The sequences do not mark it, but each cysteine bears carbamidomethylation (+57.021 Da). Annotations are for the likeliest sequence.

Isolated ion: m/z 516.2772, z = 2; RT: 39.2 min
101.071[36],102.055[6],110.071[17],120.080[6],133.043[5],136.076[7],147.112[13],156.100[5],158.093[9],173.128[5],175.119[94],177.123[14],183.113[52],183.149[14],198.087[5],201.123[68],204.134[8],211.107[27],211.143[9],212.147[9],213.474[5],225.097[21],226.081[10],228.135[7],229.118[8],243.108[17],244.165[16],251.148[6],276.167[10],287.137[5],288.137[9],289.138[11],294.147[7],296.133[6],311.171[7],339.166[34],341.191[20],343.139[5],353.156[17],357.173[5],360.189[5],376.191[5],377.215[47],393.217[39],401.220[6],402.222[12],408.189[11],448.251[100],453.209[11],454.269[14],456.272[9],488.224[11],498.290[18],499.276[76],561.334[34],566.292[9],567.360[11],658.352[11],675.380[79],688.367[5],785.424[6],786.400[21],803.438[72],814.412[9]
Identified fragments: 101.07 immonium Q; 102.06 a1; 158.09 y1-NH3; 175.12 y1; 201.12 a2; 211.11 b2-H2O; 228.14 int VQ; 229.12 b2; 243.11 int QN; 276.17 y2; 339.17 b3-H2O; 357.17 b3; 360.19 y3-NH3; 377.22 y3; 393.22 y7-H2O^2+; 402.22 y7^2+; 448.25 y4; 453.21 b4-H2O; 561.33 y5; 566.29 b5-H2O; 658.35 y6-NH3; 675.38 y6; 785.42 y7-H2O; 803.44 y7
Peptide call: EVQNLATTR
Certainty: 99%
Molecular formula: C42H74N14O16
Theoretical neutral mass: 1030.5407 Da
Matched intensity: 60%
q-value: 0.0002
Neutral mass: 1030.540 Da
Stretches of unproven order: E1-V2

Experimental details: This one is from Mus musculus. Sample details: genotype: wild type; material: kidney; extract: integral membrane fraction (carbonate-extracted); time: adult. Digest: trypsin.